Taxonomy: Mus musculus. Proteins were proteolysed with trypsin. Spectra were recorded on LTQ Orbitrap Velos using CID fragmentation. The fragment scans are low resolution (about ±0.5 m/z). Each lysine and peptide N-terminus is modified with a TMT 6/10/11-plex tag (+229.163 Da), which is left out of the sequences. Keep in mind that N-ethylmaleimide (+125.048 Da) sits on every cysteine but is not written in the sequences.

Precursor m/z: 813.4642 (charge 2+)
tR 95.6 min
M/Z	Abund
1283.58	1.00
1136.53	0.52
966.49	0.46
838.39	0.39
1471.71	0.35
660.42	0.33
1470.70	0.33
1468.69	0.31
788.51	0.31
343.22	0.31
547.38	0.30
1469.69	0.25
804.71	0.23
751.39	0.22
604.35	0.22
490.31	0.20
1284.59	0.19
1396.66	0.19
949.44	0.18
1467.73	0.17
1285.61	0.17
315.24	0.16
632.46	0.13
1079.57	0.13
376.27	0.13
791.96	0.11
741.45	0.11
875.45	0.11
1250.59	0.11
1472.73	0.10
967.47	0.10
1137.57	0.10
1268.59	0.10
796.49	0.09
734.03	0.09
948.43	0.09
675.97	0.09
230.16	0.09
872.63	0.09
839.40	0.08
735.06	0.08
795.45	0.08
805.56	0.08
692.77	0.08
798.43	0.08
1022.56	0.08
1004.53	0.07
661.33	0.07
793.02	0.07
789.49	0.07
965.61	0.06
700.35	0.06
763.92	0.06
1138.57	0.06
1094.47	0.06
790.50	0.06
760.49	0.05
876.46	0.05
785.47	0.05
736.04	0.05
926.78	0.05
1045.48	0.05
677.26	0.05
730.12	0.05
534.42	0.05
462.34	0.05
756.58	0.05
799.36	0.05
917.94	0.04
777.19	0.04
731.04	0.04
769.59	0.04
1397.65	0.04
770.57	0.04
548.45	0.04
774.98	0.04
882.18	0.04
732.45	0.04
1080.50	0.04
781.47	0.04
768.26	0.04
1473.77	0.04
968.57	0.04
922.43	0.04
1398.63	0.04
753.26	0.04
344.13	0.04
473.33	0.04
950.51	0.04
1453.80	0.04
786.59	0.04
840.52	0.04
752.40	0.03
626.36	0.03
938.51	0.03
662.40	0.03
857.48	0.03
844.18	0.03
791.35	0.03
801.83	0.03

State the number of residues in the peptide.
Number of residues: 9.

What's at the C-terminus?
Lysine (K).

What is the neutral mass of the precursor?
From (m/z − 1.00728) × 2 we get 1624.914 Da.

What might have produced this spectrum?
* IFGIQSFCK | firm

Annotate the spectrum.
315.24: a1, 343.22: b1, 376.27: y1, 462.34: a2, 490.31: b2, 547.38: b3, 548.45: b3 13C, 604.35: y2, 632.46: a4, 660.42: b4, 661.33: b4 13C, 751.39: y3, 752.40: y3 13C, 760.49: a5, 788.51: b5, 789.49: b5 13C, 804.71: precursor-H2O^2, 838.39: y4, 839.40: y4 13C, 857.48: b6-H2O, 875.45: b6, 876.46: b6 13C, 948.43: y5-H2O, 949.44: y5-NH3, 950.51: y5-NH3 13C, 966.49: y5, 967.47: y5 13C, 1004.53: b7-H2O, 1022.56: b7, 1079.57: y6, 1080.50: y6 13C, 1136.53: y7, 1137.57: y7 13C, 1250.59: b8, 1283.58: y8, 1284.59: y8 13C

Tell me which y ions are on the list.
y1, y2, y3, y4, y5, y6, y7 and y8.